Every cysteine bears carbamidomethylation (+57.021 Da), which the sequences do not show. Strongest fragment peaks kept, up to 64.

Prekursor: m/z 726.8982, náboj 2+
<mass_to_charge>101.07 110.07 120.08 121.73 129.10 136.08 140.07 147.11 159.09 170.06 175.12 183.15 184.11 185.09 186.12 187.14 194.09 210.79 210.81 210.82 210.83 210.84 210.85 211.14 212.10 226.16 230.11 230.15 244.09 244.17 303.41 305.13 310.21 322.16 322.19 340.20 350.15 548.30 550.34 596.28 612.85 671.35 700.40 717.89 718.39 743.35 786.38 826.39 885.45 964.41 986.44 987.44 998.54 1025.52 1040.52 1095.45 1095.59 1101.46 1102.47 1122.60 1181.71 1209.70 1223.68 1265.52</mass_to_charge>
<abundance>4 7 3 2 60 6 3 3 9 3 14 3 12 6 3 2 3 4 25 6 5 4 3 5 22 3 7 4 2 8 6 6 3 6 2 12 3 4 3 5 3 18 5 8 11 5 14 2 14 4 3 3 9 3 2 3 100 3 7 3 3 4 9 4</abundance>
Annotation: 175.12 (y1), 671.35 (y5), 786.38 (y6), 885.45 (y7), 998.54 (y8), 1095.59 (y9), 548.30 (y9++), 1223.68 (y10), 230.11 (b2), 212.10 (b2-H2O), 340.20 (b3-H2O), 550.34 (b5-H2O), 101.07 (a1), 717.89 (parent-H2O++), 718.39 (parent-NH3++), 183.15 (internal PL-CO), 211.14 (internal PL), 226.16 (internal KP), 230.15 (internal TK), 310.21 (internal PLV), 136.08 (imm. Y)
Match: QTKPLVDYYGLR
ID confidence: 99%
Other possibilities: n/a
Mods: none
Calculated mass: 1451.7773 Da
Mass error: +3.2 ppm
Explained intensity: 51%
Bonds covered: 7 of 11
Protein: Adenylate kinase 2 (Ak2, Q9U915)
Residues: 196-207

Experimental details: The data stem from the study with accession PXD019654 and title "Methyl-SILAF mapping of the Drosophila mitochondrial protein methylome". Sample organism: Drosophila melanogaster. Digestion protease: trypsin. The data were collected using HCD fragmentation.